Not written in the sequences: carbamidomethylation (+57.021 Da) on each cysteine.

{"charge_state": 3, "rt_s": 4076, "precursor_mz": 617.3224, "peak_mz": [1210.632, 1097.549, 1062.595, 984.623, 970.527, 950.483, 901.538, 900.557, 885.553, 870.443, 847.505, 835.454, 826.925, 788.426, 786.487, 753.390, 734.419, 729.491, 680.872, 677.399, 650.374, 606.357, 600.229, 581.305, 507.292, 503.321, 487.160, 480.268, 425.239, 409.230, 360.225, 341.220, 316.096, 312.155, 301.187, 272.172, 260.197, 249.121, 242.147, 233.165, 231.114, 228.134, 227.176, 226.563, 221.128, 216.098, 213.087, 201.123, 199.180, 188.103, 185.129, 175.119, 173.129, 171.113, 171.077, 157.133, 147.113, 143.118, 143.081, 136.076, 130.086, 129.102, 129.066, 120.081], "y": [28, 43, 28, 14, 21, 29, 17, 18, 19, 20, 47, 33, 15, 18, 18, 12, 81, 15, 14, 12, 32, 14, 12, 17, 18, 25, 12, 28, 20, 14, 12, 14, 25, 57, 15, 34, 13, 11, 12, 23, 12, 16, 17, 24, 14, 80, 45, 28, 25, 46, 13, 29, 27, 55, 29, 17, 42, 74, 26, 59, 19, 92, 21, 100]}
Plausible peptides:
1. NTPDVILFDGQGIAHPR, 99%
Molecular formula: C82H128N24O25; Calculated mass: 1848.9482 Da; Intensity explained: 31%; Protein's organism: Fervidobacterium pennivorans
Ions assigned: {"120.081": "imm(F)", "175.119": "y(1)+", "188.103": "a(2)+", "216.098": "b(2)+", "272.172": "y(2)+", "312.155": "internal PDV", "409.230": "y(3)+", "425.239": "internal PDVI", "480.268": "y(4)+", "650.374": "y(6)+", "835.454": "y(8)+", "950.483": "y(9)+", "1097.549": "y(10)+", "1210.632": "y(11)+"}
Probable co-eluting peptide: AVSQLGAVFNVK, charge 2, m/z 616.85; its peaks: y(1)+ 147.113, b(2)+ 171.113, y(3)+ 360.225, y(4)+ 507.292, y(5)+ 606.357, y(6)+ 677.399, y(7)+ 734.419, y(8)+ 847.505, y(10)+ 1062.595

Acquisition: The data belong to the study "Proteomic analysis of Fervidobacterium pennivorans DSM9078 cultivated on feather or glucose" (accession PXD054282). The sample was obtained from Fervidobacterium pennivorans DSM 9078. Enzymatic digestion was performed using trypsin. These spectra were measured on Orbitrap Exploris 480.